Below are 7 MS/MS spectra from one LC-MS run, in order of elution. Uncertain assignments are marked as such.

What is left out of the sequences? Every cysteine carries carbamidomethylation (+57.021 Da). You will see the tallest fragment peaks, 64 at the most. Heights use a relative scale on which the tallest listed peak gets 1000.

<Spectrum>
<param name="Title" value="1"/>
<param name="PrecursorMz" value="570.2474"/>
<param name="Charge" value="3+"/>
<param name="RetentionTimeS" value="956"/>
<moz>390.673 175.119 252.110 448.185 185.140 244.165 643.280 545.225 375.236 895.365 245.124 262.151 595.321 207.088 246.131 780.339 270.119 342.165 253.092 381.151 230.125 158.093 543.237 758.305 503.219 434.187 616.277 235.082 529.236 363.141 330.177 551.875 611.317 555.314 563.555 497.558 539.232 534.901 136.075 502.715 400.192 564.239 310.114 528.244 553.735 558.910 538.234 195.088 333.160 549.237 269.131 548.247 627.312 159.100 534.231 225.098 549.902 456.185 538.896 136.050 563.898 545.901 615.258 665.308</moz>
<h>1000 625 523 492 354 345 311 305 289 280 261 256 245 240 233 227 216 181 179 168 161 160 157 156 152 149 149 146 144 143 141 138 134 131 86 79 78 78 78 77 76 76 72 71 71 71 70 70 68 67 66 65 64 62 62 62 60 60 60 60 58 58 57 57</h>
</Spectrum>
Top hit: HNERQDDHGY[Phospho]ISR picked at isotope +2
Match probability: 0.55
Alternative assignments: none found
Peak assignments:
175.119  y1
262.151  y2
375.236  y3
252.110  b2
381.151  b3
269.131  b4 2+
665.308  b5
333.160  b5 2+
780.339  b6
390.673  b6 2+
895.365  b7
448.185  b7 2+
545.225  b9 2+
158.093  y1-NH3
245.124  y2-NH3
235.082  b2-NH3
363.141  b3-H2O
563.898  precursor-NH3 3+
195.088  HG internal
225.098  DH-CO internal
253.092  DH internal
310.114  DHG internal
400.192  NER internal
529.236  ERQD internal
136.075  imm. Y

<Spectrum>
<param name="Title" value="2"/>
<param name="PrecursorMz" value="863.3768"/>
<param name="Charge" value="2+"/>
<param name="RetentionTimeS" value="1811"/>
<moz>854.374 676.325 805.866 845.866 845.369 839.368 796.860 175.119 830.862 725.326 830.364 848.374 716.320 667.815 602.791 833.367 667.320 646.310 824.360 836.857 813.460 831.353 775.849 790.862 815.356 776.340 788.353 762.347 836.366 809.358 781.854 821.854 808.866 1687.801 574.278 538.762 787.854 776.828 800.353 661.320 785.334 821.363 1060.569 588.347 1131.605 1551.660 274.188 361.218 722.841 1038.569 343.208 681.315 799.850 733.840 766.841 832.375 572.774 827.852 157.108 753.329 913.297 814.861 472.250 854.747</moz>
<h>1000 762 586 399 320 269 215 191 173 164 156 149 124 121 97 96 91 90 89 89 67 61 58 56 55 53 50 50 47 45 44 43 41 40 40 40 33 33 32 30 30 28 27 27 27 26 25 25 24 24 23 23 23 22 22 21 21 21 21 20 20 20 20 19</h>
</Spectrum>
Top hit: unidentified

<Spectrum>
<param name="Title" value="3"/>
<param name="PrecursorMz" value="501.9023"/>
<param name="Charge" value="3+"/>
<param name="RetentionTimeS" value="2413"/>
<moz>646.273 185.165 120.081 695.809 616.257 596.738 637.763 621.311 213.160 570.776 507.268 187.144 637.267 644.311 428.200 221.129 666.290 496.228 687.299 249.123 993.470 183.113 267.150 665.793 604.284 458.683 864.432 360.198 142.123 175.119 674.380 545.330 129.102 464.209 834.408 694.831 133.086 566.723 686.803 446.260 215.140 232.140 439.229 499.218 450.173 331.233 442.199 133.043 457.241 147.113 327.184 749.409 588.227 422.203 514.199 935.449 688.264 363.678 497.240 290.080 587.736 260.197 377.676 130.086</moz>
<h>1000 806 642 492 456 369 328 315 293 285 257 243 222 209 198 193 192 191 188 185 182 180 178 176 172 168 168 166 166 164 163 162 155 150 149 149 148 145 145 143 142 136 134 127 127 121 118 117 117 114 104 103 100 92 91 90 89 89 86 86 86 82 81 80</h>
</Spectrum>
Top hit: LVVFEQENFQGR with a calcium ion in place of two protons (+37.947 Da); the site is not settled
Match probability: 0.90
Alternative assignments: none found
Protein match: Beta-crystallin B1 (CRYBB1, P07318)
Residues: 62-73
Protein's organism: Bos taurus
Peak assignments:
175.119  y1
232.140  y2
360.198  y3
507.268  y4
621.311  y5
458.683  y7 2+
596.738  y9 2+
646.273  y10 2+
695.809  y11 2+
464.209  y11 3+
213.160  b2
604.284  y5-NH3
450.173  y7-NH3 2+
514.199  y8-H2O 2+
587.736  y9-H2O 2+
588.227  y9-NH3 2+
637.267  y10-H2O 2+
637.763  y10-NH3 2+
686.803  y11-H2O 2+
687.299  y11-NH3 2+
185.165  a2
496.228  precursor-NH3 3+
120.081  imm. F

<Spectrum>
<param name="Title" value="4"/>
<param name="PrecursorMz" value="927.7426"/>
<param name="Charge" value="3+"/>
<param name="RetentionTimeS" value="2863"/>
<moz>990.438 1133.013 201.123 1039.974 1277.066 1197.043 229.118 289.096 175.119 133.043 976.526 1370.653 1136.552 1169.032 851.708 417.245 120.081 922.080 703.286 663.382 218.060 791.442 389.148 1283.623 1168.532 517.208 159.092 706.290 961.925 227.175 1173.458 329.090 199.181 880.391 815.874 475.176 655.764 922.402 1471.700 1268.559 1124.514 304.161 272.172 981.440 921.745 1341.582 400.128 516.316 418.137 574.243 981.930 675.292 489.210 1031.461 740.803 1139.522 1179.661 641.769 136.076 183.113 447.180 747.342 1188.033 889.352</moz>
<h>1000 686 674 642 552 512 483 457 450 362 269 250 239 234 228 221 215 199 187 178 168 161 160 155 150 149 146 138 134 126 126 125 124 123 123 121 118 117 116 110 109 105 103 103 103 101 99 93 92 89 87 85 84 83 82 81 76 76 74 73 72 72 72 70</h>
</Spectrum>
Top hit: VECGAWVGYEHTSFCGQQFVLER, carrying a sodium ion in place of a proton (+21.982 Da) at an undetermined site
Match probability: 0.90
Alternative assignments: none found
Protein match: Beta-crystallin A3 (CRYBA1, P11843)
Residues: 68-90
Protein's organism: Bos taurus
Peak assignments:
175.119  y1
304.161  y2
417.245  y3
516.316  y4
663.382  y5
791.442  y6
976.526  y8
1136.552  y9
1283.623  y10
1370.653  y11
1471.700  y12
880.391  y14 2+
961.925  y15 2+
990.438  y16 2+
1039.974  y17 2+
1133.013  y18 2+
1168.532  y19 2+
1197.043  y20 2+
1277.066  y21 2+
851.708  y21 3+
1341.582  y22 2+
229.118  b2
389.148  b3
517.208  b5
703.286  b6
1173.458  b10
655.764  b11 2+
706.290  b12 2+
981.440  y16-H2O 2+
981.930  y16-NH3 2+
1031.461  y17-NH3 2+
1188.033  y20-H2O 2+
740.803  b13-H2O 2+
201.123  a2
489.210  a5
675.292  a6
921.745  precursor-H2O 3+
218.060  CG internal
289.096  CGA internal
418.137  ECGA internal
475.176  CGAW internal
120.081  imm. F
133.043  imm. C(cam)
136.076  imm. Y
159.092  imm. W
922.080  precursor-H2O 3+ M+1
1169.032  y19 2+ M+1

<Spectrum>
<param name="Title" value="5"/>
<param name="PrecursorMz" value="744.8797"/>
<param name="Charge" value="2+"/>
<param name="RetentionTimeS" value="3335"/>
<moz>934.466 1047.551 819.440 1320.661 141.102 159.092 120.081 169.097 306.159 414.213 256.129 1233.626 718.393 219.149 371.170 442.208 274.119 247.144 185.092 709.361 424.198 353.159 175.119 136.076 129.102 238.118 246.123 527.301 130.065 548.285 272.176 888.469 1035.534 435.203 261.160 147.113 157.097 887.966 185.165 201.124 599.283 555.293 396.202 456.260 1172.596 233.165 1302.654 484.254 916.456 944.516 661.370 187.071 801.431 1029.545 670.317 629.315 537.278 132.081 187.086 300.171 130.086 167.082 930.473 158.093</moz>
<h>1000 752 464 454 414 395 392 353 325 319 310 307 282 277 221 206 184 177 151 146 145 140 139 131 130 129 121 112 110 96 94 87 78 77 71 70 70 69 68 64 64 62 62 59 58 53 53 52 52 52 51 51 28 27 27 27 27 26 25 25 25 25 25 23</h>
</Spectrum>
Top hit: APSWIDTGLLEMR
Match probability: 0.75
Alternative assignments: none found
Peak assignments:
175.119  y1
306.159  y2
435.203  y3
548.285  y4
661.370  y5
718.393  y6
819.440  y7
934.466  y8
1047.551  y9
1233.626  y10
1320.661  y11
709.361  y12 2+
169.097  b2
256.129  b3
442.208  b4
555.293  b5
670.317  b6
158.093  y1-NH3
801.431  y7-H2O
916.456  y8-H2O
1029.545  y9-H2O
1302.654  y11-H2O
238.118  b3-H2O
424.198  b4-H2O
537.278  b5-H2O
141.102  a2
414.213  a4
527.301  a5
157.097  PS-CO internal
167.082  PS-H2O internal
185.092  PS internal
246.123  SW-CO internal
272.176  WI-CO internal
274.119  SW internal
300.171  WI internal
353.159  PSW-H2O internal
371.170  PSW internal
484.254  PSWI internal
599.283  PSWID internal
159.092  imm. W

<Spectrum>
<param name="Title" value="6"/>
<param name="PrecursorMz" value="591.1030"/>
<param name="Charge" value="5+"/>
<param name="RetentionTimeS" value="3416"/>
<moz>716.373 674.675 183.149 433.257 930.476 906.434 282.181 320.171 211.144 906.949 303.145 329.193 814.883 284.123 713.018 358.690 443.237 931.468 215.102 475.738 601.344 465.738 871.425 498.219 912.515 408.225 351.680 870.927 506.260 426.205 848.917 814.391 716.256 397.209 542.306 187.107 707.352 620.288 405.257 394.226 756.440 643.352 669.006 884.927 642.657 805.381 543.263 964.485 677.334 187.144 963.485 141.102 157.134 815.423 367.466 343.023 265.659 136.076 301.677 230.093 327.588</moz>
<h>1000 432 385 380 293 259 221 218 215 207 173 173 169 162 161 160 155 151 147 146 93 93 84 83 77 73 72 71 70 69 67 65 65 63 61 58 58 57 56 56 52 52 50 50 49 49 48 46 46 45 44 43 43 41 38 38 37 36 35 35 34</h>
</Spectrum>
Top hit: YRIPADVDPLAITSSLSSDGVLTVNGPR with a calcium ion in place of two protons (+37.947 Da) (unlocalised)
Match probability: 0.90
Alternative assignments: none found
Protein match: Alpha-crystallin B chain (CRYAB, P02510)
Residues: 122-149
Protein's organism: Bos taurus
Peak assignments:
329.193  y3
443.237  y4
542.306  y5
643.352  y6
756.440  y7
912.515  y9
620.288  y12 2+
814.391  y16 2+
870.927  y17 2+
906.434  y18 2+
320.171  b2
433.257  b3
265.659  b4 2+
601.344  b5
716.373  b6
358.690  b6 2+
408.225  b7 2+
930.476  b8
465.738  b8 2+
426.205  y4-NH3
805.381  y16-H2O 2+
303.145  b2-NH3
405.257  a3
183.149  IP-CO internal
187.107  DV-CO internal
211.144  IP internal
215.102  DV internal
282.181  IPA internal
284.123  PAD internal
397.209  IPAD internal
498.219  PADVD internal
136.076  imm. Y
871.425  y17 2+ M+1

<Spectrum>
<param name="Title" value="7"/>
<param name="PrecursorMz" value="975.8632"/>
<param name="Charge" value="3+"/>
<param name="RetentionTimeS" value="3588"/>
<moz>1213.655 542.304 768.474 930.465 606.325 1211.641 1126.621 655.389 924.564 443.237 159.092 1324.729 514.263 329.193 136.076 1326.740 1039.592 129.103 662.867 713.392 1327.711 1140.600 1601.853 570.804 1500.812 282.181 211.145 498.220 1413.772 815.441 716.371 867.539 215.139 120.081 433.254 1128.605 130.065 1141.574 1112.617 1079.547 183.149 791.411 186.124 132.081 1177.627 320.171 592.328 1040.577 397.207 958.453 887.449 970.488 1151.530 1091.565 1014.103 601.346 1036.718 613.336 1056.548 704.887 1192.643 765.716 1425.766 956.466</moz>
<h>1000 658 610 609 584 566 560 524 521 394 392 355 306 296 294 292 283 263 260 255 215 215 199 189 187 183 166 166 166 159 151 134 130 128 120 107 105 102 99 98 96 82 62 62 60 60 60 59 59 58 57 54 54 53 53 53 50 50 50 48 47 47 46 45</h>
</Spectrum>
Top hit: YRIPADVDPLAITSSLSSDGVLLVNGPR
Match probability: 0.75
Alternative assignments: none found
Peak assignments:
329.193  y3
443.237  y4
542.304  y5
655.389  y6
768.474  y7
867.539  y8
924.564  y9
1039.592  y10
1126.621  y11
1213.655  y12
1326.740  y13
1413.772  y14
1500.812  y15
1601.853  y16
320.171  b2
433.254  b3
601.346  b5
716.371  b6
815.441  b7
930.465  b8
514.263  b9 2+
1140.600  b10
570.804  b10 2+
1211.641  b11
606.325  b11 2+
1324.729  b12
662.867  b12 2+
1425.766  b13
713.392  b13 2+
1079.547  b21 2+
1192.643  b23 2+
1327.711  b26 2+
791.411  b15-H2O 2+
1112.617  a10
183.149  IP-CO internal
211.145  IP internal
215.139  IT internal
282.181  IPA internal
397.207  IPAD internal
498.220  PADVD internal
136.076  imm. Y

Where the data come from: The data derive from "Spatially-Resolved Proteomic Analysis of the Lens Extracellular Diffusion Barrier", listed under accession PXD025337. The sample under study is from Bos taurus. Sample details: material: lens cortex (laser capture microdissected). Digestion was done with trypsin. The instrument was Q Exactive Plus, and the fragmentation method was HCD.